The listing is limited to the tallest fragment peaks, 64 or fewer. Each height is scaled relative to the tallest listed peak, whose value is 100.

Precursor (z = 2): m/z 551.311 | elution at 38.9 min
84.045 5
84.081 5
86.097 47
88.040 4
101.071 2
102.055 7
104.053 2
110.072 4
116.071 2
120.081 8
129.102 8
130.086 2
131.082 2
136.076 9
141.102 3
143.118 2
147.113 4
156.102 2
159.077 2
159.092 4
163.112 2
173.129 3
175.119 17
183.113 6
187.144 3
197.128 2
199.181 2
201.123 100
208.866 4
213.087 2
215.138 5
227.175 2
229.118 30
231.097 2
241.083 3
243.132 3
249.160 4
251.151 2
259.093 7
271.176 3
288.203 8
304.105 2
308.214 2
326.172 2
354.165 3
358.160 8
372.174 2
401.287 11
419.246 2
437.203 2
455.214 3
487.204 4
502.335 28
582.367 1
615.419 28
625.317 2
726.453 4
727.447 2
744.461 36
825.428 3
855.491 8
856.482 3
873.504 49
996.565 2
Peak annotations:
175.119 → y1 +R
288.203 → y2 +I
401.287 → y3 +L
502.335 → y4 +T
615.419 → y5 +L
308.214 → y5(2+)
744.461 → y6 +E
873.504 → y7 +E
229.118 → b2 +DL
358.160 → b3 +E
487.204 → b4 +E
271.176 → y2-17
726.453 → y6-18
855.491 → y7-18
856.482 → y7-17
88.040 → a1
201.123 → a2
187.144 → LT-28 internal
197.128 → LT-18 internal
199.181 → LI-28 internal
215.138 → LT internal
227.175 → LI internal
231.097 → EE-28 internal
241.083 → EE-18 internal
243.132 → LE internal
259.093 → EE internal
354.165 → LEE-18 internal
372.174 → LEE internal
84.045 → Imm-E-18
86.097 → Imm-L/I
102.055 → Imm-E
ID: DLEELTLIR (almost certain, 99%)
Modified residues: none | Molecular formula: C48H84N12O17 | Theoretical neutral mass: 1100.6077 Da | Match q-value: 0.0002 | Order not fixed by the main ion series: D1-L2

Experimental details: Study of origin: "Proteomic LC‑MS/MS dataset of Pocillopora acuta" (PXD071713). Species sampled: Pocillopora acuta. Sample conditions: material: whole larvae (pool of 10); time: stage 4 settler. The digesting enzyme was trypsin. Mass spectrometer Q Exactive HF, fragmentation HCD.